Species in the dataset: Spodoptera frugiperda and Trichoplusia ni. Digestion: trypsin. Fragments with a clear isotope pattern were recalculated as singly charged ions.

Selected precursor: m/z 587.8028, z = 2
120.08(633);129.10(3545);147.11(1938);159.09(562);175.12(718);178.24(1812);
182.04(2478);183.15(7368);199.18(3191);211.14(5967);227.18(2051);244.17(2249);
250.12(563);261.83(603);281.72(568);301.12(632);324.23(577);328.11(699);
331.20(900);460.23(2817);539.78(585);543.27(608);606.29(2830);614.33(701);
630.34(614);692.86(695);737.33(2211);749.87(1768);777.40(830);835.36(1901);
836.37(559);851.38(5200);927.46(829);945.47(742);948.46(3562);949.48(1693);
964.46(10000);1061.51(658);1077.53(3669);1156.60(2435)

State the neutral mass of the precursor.
Computed: 1173.591 Da. Method: (m/z − 1.00728) × 2.

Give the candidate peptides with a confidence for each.
PLLNMGSMSPK (confident)

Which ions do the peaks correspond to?
964.46 y9+, 183.15 a2+, 211.14 b2+, 851.38 y8+, 129.10 y1-H2O+, 199.18 int. LL-CO, 606.29 y6+, 244.17 y2+, 737.33 y7+, 227.18 int. LL, 147.11 y1+, 331.20 y3+, 324.23 b3+